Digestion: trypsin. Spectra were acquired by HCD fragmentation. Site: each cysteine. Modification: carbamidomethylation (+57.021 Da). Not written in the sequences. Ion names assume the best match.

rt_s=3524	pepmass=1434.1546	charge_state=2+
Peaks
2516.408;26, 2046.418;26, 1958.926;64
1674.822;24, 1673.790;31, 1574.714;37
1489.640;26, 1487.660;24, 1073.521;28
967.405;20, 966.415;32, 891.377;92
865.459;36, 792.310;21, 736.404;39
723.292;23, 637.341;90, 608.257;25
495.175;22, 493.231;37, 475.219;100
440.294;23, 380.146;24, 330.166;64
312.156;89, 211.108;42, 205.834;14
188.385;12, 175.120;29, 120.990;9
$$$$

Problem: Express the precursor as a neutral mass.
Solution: 2866.295 Da; that is (m/z − 1.00728) times 2.

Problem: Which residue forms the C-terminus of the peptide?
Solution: That is arginine (R).

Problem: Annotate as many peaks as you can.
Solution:
175.120,y1 +R
637.341,y5
736.404,y6 +V
865.459,y7 +E
1574.714,y13
1673.790,y14 +V
1958.926,y17 +GVE
330.166,b3 +[+42.0106]-SVT
493.231,b4 +Y
608.257,b5 +D
723.292,b6 +D
966.415,b9 +SVG
211.108,b2-H2O
312.156,b3-H2O
475.219,b4-H2O
792.310,b7-H2O
891.377,b8-H2O
380.146,internal TYD
495.175,internal TYDD

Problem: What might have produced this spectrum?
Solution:
* [+42.0106]-SVTYDDSVGVEVSSDSFWEVGNYKR: very strong, 99%